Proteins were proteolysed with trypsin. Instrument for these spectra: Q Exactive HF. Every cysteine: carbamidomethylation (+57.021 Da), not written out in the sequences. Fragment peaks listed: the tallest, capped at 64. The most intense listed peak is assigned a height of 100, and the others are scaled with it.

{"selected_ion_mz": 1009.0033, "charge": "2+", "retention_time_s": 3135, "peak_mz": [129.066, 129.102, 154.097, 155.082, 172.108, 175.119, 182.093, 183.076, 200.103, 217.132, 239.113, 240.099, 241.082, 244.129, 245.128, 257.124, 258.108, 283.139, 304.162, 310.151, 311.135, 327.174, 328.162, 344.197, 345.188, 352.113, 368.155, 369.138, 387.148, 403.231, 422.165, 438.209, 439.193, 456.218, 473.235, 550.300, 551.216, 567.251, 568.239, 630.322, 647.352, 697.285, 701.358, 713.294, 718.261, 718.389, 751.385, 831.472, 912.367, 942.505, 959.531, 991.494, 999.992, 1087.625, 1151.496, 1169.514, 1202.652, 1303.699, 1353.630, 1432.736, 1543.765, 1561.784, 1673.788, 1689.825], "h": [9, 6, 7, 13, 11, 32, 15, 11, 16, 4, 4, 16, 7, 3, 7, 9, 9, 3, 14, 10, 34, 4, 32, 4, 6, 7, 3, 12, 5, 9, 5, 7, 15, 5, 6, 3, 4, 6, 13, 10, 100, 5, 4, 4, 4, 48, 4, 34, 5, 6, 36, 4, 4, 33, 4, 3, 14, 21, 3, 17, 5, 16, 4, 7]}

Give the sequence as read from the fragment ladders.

The 2+ precursor at m/z 1009.0033 corresponds to a neutral mass of 2015.992 Da.

In the y series, reading runs from the C-terminus and begins at water plus a proton (19.018):
y1 175.119: +156.101 = R
y2 304.162: +129.043 = E
y3 403.231: +99.069 = V
y4 550.300: +147.069 = F
y5 647.352: +97.052 = P
y6 718.389: +71.037 = A
y7 831.472: +113.083 = L/I
y8 959.531: +128.059 = Q
y9 1087.625: +128.094 = K
y10 1202.652: +115.027 = D
y11 1303.699: +101.047 = T
y12 1432.736: +129.037 = E
y13 1561.784: +129.048 = E
Last y -> MH+ (whole peptide): 455.22 = a gap of unknown composition

b ions read from the N-terminal end; the starting point is a proton (1.007):
b2 200.103: +199.096 = a gap that may be A + Q (this step gives no order)
b3 328.162: +128.059 = Q
b4 456.218: +128.056 = Q

Putting the steps together: [199.096]QQEETDKQLAPFVER. This is not a full sequence. Leu and Ile weigh the same, so both are written L.

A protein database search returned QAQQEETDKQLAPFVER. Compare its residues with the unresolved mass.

199.096 = QA (calculated 199.096)
Peptide mass: 2015.991 Da (calculated).

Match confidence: 99%
Peaks accounted for: 175.12: y1+, 304.16: y2+, 403.23: y3+, 550.30: y4+, 647.35: y5+, 718.39: y6+, 831.47: y7+, 959.53: y8+, 1087.63: y9+, 1202.65: y10+, 1303.70: y11+, 1432.74: y12+, 1561.78: y13+, 200.10: b2+, 328.16: b3+, 456.22: b4+, 630.32: y5-NH3+, 701.36: y6-NH3+, 942.51: y8-NH3+, 1543.77: y13-H2O+, 182.09: b2-H2O+, 183.08: b2-NH3+, 310.15: b3-H2O+, 311.14: b3-NH3+, 438.21: b4-H2O+, 439.19: b4-NH3+, 567.25: b5-H2O+, 568.24: b5-NH3+, 697.29: b6-NH3+, 912.37: b8-H2O+, 1169.51: b10-NH3+, 1353.63: b12-NH3+, 172.11: a2+, 999.99: parent-H2O++, 217.13: int PF-CO, 240.10: int QE-H2O, 244.13: int DK, 245.13: int PF, 257.12: int QQ, 258.11: int QE, 344.20: int PFV, 369.14: int QEE-H2O, 387.15: int QEE, 473.24: int TDKQ